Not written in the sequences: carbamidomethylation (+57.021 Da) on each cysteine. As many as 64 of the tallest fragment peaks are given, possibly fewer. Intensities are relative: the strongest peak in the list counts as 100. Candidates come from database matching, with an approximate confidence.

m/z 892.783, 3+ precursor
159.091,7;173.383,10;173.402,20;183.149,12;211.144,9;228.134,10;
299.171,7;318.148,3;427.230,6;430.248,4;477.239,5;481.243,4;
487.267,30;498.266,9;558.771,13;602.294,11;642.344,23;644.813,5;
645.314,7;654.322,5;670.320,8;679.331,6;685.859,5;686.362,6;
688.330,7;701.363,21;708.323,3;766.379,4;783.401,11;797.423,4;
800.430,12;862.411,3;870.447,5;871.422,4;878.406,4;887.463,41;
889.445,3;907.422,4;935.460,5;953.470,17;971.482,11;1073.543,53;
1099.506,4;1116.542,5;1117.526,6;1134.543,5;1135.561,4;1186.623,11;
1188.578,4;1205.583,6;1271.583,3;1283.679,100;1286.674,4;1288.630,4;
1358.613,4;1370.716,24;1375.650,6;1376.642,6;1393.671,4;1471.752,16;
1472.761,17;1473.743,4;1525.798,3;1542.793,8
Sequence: LNAQAGDLSTYATSPIWSVVDGPWK (99%)
Elemental formula: C122H182N30O38
Intensity explained: 79%
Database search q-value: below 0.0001
Organism: Ferrimicrobium acidiphilum
Observed mass: 2675.327 Da
Peptide ends: one end was not made by the enzyme
Order not shown by the fragments: L1-N2, G6-D7, S9-T10, P23-K25
Labelled peaks: 430.248 (y3); 487.267 (y4); 602.294 (y5); 701.363 (y6); 800.430 (y7); 887.463 (y8); 1073.543 (y9); 1186.623 (y10); 1283.679 (y11); 642.344 (y11^2); 1370.716 (y12); 685.859 (y12^2); 1471.752 (y13); 1542.793 (y14); 228.134 (b2); 299.171 (b3); 427.230 (b4); 498.266 (b5); 670.320 (b7); 783.401 (b8); 971.482 (b10); 1134.543 (b11); 1205.583 (b12); 1393.671 (b14); 481.243 (b5-NH3); 766.379 (b8-NH3); 953.470 (b10-H2O); 1116.542 (b11-H2O); 1117.526 (b11-NH3); 1288.630 (b13-H2O); 1375.650 (b14-H2O); 1376.642 (b14-NH3); 183.149 (int PI-CO); 211.144 (int PI); 159.091 (immonium W); 686.362 (y12^2 M+1); 1472.761 (y13 M+1)

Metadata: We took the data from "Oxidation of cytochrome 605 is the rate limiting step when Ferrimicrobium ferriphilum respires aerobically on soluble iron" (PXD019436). organism=Ferrimicrobium acidiphilum DSM 19497. Proteolysis was carried out with trypsin. Fragmentation was carried out by HCD, with Orbitrap Fusion as the instrument.